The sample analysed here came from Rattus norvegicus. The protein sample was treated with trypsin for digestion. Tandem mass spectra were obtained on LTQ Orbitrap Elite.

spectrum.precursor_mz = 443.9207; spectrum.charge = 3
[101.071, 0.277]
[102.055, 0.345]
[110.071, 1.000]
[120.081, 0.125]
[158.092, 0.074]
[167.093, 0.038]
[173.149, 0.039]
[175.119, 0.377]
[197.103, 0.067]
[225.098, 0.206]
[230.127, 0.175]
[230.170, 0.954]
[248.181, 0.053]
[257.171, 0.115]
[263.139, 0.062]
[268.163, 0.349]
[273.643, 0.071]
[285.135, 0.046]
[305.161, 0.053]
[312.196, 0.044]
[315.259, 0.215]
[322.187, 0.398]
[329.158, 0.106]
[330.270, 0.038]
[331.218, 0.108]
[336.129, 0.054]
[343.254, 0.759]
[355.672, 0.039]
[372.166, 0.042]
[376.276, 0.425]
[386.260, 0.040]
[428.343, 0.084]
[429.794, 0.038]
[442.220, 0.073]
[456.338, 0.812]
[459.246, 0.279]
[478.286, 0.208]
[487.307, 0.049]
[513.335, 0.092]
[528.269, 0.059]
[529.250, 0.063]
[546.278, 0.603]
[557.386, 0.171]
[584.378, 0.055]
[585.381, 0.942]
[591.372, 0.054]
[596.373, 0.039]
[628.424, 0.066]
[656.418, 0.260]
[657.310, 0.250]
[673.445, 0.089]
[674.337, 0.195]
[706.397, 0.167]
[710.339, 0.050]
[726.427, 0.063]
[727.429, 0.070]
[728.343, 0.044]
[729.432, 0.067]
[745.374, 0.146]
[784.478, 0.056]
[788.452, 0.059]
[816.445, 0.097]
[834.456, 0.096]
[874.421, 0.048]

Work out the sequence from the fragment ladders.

The neutral mass calculated from the precursor m/z 443.9207 and charge 3+ is 1328.740 Da.

y ions: C-terminus first, starting mass water plus a proton (19.018):
y1 175.119: +156.101 = R
y2 322.187: +147.068 = F
y3 459.246: +137.059 = H
y4 546.278: +87.032 = S
y5 674.337: +128.059 = Q
y6 745.374: +71.037 = A
y7 874.421: +129.047 = E
Spacing between the final y ion and MH+: 455.33 = perhaps L/I + L/I, after taking off the terminal +229.16

b ions, from the N-terminus, starting at a proton (1.007):
b1 343.254: +342.247 = L/I with the terminal +229.16
b2 456.338: +113.084 = L/I
b3 585.381: +129.043 = E
b4 656.418: +71.037 = A
b5 784.478: +128.060 = Q

Result: (+229.16)-LLEAQSHFR, 1328.740 Da (calculated). The ladders do not distinguish L from I.

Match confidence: very high
Fragment ions: {"175.119": "y1+ +R", "322.187": "y2+ +F", "459.246": "y3+ +H", "230.127": "y3++", "546.278": "y4+ +S", "273.643": "y4++", "674.337": "y5+ +Q", "745.374": "y6+ +A", "874.421": "y7+ +E", "343.254": "b1+ +(+229.16)-L", "456.338": "b2+ +L", "585.381": "b3+ +E", "656.418": "b4+ +A", "784.478": "b5+ +Q", "158.092": "y1-NH3+", "305.161": "y2-NH3+", "442.220": "y3-NH3+", "528.269": "y4-H2O+", "529.250": "y4-NH3+", "657.310": "y5-NH3+", "329.158": "y5-NH3++", "728.343": "y6-NH3+", "315.259": "a1+", "428.343": "a2+", "557.386": "a3+", "628.424": "a4+", "197.103": "SH-CO internal", "225.098": "SH internal", "285.135": "HF internal", "372.166": "SHF internal", "101.071": "Q immonium", "102.055": "E immonium", "110.071": "H immonium", "120.081": "F immonium", "230.170": "whole tag"}